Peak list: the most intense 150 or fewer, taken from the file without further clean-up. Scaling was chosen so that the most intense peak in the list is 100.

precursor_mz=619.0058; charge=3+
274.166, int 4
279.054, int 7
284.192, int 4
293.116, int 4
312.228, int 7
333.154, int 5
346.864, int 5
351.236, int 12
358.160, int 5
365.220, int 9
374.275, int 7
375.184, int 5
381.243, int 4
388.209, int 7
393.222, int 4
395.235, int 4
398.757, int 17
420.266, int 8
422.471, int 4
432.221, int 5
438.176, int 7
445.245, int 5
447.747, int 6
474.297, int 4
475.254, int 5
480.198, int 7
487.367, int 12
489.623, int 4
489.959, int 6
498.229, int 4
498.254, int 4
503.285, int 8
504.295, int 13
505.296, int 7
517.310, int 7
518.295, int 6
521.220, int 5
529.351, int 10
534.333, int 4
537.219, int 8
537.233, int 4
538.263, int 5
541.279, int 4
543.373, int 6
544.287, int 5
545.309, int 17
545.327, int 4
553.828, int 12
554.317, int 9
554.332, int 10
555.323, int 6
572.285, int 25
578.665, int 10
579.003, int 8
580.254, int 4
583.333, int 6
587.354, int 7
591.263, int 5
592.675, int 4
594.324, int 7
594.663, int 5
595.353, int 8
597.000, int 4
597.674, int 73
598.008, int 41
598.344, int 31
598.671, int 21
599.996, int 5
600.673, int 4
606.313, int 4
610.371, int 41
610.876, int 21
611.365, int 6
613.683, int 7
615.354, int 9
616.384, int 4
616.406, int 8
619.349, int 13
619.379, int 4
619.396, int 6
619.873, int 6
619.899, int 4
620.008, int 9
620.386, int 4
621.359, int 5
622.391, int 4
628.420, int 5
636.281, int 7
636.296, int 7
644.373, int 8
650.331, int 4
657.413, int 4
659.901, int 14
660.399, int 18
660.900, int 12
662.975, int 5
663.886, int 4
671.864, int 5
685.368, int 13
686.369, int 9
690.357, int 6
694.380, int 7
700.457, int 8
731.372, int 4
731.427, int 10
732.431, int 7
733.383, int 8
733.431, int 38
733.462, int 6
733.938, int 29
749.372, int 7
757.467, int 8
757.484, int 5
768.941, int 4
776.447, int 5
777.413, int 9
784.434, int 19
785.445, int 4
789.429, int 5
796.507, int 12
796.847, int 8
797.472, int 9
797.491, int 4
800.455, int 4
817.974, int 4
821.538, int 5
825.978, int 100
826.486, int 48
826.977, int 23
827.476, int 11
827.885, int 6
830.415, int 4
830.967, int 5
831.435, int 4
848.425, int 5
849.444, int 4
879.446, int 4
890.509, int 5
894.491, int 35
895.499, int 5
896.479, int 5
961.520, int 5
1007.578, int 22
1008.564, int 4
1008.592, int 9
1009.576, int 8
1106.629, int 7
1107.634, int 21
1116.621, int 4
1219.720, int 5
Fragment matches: int. VLV 312.228; int. GGAF 333.154; int. DEL 358.160; y4 487.367; y8^2+ 504.295; b6 537.219; y9-NH3^2+ 545.309; y9^2+ 553.828; y9^2+ isotope 554.332; b7-CH4SO 572.285; p-CH4SO^3+ 597.674; p-CH4SO^3+ isotope 598.008; p-CH4SO^3+ 2nd isotope 598.344; y16^3+ 599.996; y10^2+ 610.371; y10^2+ isotope 610.876; b7 636.281; y11^2+ 659.901; y11^2+ isotope 660.399; y11^2+ 2nd isotope 660.900; b8-CH4SO 685.368; b8-CH4SO isotope 686.369; y12^2+ 733.431; y12^2+ isotope 733.938; b8 749.372; y13^2+ 768.941; b9-CH4SO 784.434; b9-CH4SO isotope 785.445; y14^2+ 797.472; y15^2+ 825.978; y15^2+ isotope 826.486; b9-H2O 830.415; b9 848.425; y8 1007.578; y9 1106.629; y10 1219.720
Ranked matches:
1. GM(ox)GGAFVLVYDELKKVI (99%)
Modifications: oxidation on M2
Chemical formula: C86H139N19O24S
Precursor mass error: -0.3 ppm
Cleavages seen: 10 of 16
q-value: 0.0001
Source protein: ADP/ATP translocase (SLC25A5, A0A3Q1MWD4)
Position in protein: 278-294
Species: Bos taurus
Precursor neutral mass: 1853.996 Da
Stretches of unproven order: Y10-L13, K14-I17

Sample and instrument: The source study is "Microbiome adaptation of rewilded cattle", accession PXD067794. Origin (species): Bos taurus. The sample: material: feces; setting: rewilded free-ranging herd, forest and coastal foraging; extract: microbial cell protein, in-gel tryptic digest. Enzymatic digestion was performed using trypsin. Instrument for these spectra: timsTOF Pro.